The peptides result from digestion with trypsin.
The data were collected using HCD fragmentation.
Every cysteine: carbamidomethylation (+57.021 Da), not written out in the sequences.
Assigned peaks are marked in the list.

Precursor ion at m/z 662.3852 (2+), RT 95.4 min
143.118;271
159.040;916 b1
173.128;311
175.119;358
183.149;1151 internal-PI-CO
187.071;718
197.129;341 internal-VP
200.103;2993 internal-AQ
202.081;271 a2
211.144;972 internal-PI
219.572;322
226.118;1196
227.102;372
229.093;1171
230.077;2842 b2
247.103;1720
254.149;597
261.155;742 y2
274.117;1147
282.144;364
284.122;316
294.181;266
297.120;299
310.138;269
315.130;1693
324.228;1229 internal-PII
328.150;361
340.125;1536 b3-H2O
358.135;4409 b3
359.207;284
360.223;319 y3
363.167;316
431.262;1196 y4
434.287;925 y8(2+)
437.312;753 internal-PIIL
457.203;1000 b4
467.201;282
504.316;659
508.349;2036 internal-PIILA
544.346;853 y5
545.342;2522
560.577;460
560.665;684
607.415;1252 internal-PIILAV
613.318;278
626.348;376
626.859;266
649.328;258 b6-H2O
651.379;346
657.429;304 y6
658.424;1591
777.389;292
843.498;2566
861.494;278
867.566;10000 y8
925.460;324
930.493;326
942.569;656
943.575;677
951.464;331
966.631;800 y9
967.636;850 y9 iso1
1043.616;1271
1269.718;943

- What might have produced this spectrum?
  [+43.0058]-DAQVPIILAVNK
Conf.: 99%

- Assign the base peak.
  The ion y8 accounts for m/z 867.566: the last 8 residues (PIILAVNK), charge 1+.